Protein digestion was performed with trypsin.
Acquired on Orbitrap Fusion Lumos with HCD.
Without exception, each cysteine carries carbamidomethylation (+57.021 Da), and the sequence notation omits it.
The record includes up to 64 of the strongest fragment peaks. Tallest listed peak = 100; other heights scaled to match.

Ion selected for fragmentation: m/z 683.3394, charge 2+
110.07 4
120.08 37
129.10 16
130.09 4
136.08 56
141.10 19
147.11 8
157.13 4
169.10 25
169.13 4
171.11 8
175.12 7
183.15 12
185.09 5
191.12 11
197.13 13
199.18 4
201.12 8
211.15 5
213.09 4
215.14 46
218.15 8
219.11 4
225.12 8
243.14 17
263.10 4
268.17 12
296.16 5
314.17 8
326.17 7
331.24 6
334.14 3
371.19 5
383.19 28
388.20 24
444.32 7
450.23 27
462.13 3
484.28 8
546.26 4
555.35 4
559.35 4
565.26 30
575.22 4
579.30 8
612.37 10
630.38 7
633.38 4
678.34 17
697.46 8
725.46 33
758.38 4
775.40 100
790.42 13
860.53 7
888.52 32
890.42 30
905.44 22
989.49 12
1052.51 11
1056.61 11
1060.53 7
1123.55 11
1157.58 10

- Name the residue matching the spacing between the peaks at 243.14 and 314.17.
  Taking the difference yields 71.03, in agreement with alanine (A), residue mass 71.04.

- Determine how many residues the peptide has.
  12 residues in total.

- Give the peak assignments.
  147.11 = y1+ +K; 218.15 = y2+ +A; 331.24 = y3+ +L; 444.32 = y4+ +L; 559.35 = y5+ +D; 630.38 = y6+ +A; 790.42 = y7+ +C; 905.44 = y8+ +D; 1052.51 = y9+ +F; 1123.55 = y10+ +A; 243.14 = b2+ +EL; 314.17 = b3+ +A; 129.10 = y1-H2O+; 130.09 = y1-NH3+; 201.12 = y2-NH3+; 612.37 = y6-H2O+; 225.12 = b2-H2O+; 296.16 = b3-H2O+; 215.14 = a2+; 334.14 = int AFD; 462.13 = int DCAD; 120.08 = imm(F)

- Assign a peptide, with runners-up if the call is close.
    ELAFDCADLLAK (99%)
Further peaks fit a co-eluting peptide: KIAELGIYPAVDPLDSTSR, 3+, precursor 682.37. Ions: 175.12 = y1+; 450.23 = y4+; 555.35 = b5+; 565.26 = y5+; 678.34 = y6+; 725.46 = b7+; 775.40 = y7+; 888.52 = b8+; 890.42 = y8+; 989.49 = y9+; 1056.61 = b10+; 1060.53 = y10+; 1157.58 = y11+